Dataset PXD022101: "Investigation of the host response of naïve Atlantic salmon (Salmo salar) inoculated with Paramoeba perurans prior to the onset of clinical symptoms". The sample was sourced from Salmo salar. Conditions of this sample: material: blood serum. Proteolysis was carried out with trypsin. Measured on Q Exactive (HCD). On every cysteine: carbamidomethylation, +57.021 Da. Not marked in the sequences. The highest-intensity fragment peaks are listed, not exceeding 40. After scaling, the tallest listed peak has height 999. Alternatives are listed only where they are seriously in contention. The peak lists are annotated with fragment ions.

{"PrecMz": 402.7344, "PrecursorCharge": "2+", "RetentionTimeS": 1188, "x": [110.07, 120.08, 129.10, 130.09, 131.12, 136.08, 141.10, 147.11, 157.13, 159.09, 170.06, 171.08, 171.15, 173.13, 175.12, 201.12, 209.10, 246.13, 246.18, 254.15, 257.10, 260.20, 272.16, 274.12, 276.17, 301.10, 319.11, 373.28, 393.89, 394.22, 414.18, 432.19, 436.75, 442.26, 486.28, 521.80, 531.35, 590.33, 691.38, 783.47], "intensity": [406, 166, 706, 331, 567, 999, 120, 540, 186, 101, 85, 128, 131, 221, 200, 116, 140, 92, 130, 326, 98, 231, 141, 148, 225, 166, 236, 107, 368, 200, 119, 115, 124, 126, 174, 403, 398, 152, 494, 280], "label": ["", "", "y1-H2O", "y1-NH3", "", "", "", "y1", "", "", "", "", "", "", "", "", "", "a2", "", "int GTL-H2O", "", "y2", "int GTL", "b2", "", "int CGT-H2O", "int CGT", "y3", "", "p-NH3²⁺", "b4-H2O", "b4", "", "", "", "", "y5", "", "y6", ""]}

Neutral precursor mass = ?
The neutral mass is 803.454 Da, from (m/z − 1.00728) × 2.

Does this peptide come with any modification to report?
No, none to report.

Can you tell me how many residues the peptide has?
Number of residues: 7.

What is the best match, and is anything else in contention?
LCGTLLK
Confidence: 99%

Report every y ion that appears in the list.
y1, y2, y3, y5 and y6.